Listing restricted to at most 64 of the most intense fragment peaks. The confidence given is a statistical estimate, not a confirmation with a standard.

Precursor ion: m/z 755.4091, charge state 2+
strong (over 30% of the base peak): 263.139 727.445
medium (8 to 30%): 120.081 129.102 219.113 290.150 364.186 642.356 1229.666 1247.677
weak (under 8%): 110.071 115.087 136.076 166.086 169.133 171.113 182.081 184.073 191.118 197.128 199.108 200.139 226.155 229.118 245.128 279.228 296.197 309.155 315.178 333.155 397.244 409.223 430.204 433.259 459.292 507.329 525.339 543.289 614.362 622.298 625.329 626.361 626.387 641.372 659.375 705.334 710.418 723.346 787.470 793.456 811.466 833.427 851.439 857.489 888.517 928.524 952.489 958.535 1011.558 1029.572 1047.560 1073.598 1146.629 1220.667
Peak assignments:
- 120.081: immonium F
- 166.086: y1+
- 169.133: int. PV-CO
- 171.113: int. TP-CO
- 191.118: a2+
- 197.128: int. PV
- 199.108: int. TP
- 219.113: b2+
- 226.155: int. KP
- 245.128: y2-H2O+
- 263.139: y2+
- 290.150: b3+
- 296.197: int. PVV
- 333.155: int. FGQ
- 364.186: y3+
- 397.244: int. PVVT
- 622.298: b6+
- 659.375: y6+
- 705.334: b7-H2O+
- 723.346: b7+
- 787.470: y7+
- 833.427: b8-H2O+
- 851.439: b8+
- 888.517: y8+
- 1047.560: b10+
- 1073.598: y10+
- 1146.629: b11+
- 1220.667: y11+
- 1229.666: b12-H2O+
- 1247.677: b12+
Best candidate: FAAFGQTKPVVTPF
How sure: 0.99
PTMs: none
Mass error: +0.6 ppm
Matched intensity: 62%
Bonds covered: 10 of 13
Species: Homo sapiens
Order not fixed by the main ion series: F1-A2, G5-Q6, P9-V10

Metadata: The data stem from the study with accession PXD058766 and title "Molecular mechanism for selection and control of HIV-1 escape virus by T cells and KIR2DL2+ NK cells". The study covers Homo sapiens and Human immunodeficiency virus 1. Sample details: strain: CD4.221-C*12:02; material: B lymphoblastoid cells; treatment: HIV-1 NL4-3 PolV472A infection; genotype: virus Pol V472A mutant; time: 3 days post infection; extract: HLA class I peptides (W6/32 immunoprecipitation); fraction: even fraction pool. The workflow contained no protease digestion step. Measured on Q Exactive HF.